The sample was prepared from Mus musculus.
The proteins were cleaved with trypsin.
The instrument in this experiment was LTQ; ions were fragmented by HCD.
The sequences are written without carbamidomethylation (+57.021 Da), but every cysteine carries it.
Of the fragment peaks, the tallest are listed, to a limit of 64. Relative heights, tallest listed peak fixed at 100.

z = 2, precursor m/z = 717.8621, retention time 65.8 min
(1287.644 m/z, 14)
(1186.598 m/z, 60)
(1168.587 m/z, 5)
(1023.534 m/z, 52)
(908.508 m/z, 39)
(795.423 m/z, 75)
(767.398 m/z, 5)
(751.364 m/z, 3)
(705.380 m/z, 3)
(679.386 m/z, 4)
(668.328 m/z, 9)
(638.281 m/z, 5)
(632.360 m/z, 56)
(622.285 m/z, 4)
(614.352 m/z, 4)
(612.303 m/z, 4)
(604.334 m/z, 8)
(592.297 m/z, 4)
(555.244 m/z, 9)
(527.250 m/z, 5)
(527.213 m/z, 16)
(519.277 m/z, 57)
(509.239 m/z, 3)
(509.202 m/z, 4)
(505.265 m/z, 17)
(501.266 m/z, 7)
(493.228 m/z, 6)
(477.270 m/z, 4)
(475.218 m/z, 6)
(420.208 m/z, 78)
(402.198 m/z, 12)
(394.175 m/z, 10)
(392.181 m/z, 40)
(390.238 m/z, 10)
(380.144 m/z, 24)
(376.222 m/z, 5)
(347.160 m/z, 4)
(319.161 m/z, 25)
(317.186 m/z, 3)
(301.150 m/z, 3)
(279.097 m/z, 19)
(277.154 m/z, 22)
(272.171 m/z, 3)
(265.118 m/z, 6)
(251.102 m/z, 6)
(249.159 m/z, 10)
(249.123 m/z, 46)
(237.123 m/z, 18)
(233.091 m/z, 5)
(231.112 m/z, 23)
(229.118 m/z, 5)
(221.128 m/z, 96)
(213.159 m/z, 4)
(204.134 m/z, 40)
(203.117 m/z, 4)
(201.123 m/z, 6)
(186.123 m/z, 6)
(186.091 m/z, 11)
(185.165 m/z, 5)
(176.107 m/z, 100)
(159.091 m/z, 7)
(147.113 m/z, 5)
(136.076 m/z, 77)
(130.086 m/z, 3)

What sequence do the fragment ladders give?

The precursor appears at m/z 717.8621 with charge 2+; its neutral mass is 1433.710 Da.

Series: y; read from: C-terminus; start: water plus a proton (19.018):
y1 147.113: +128.095 = K
y2 204.134: +57.021 = G
y3 319.161: +115.027 = possibly D
y4 420.208: +101.047 = T
y5 519.277: +99.069 = V
y6 632.360: +113.083 = L/I
y7 795.423: +163.063 = Y
y8 908.508: +113.085 = L/I
y9 1023.534: +115.026 = D
y10 1186.598: +163.064 = Y
y11 1287.644: +101.046 = T
Subtract the last y ion from the whole peptide (MH+): 147.07 = F

b ladder (N-terminus first), start = proton (1.007):
b2 249.123: +248.116 = possibly F + T (order not shown)
b4 527.213: +278.090 = possibly D + Y, or F + M, or M + M(+15.99) (order not shown)

Reading, N- to C-terminus: FTYDLYLVT[115.027 Da]GK (unresolved stretches are given as masses). L = Leu or Ile.

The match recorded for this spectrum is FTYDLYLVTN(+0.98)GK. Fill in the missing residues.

115.027: N(+0.98), 115.027 by calculation
Whole peptide: calculated 1433.708 Da, measured 1433.710.

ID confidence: high, 99%
Fragment matches: 147.113 = y1, 204.134 = y2, 319.161 = y3, 420.208 = y4, 519.277 = y5, 632.360 = y6, 795.423 = y7, 908.508 = y8, 1023.534 = y9, 1186.598 = y10, 1287.644 = y11, 249.123 = b2, 527.213 = b4, 130.086 = y1-NH3, 186.123 = y2-H2O, 301.150 = y3-H2O, 402.198 = y4-H2O, 501.266 = y5-H2O, 614.352 = y6-H2O, 1168.587 = y10-H2O, 231.112 = b2-H2O, 394.175 = b3-H2O, 509.202 = b4-H2O, 622.285 = b5-H2O, 221.128 = a2, 185.165 = int. LV-CO, 201.123 = int. VT, 213.159 = int. LV, 229.118 = int. DL, 237.123 = int. TY-CO, 249.159 = int. LY-CO, 251.102 = int. YD-CO, 265.118 = int. TY, 277.154 = int. LY, 279.097 = int. YD, 376.222 = int. YLV, 380.144 = int. TYD, 390.238 = int. LYL, 392.181 = int. YDL, 477.270 = int. YLVT, 493.228 = int. TYDL, 505.265 = int. DLYL, 555.244 = int. YDLY, 136.076 = imm. Y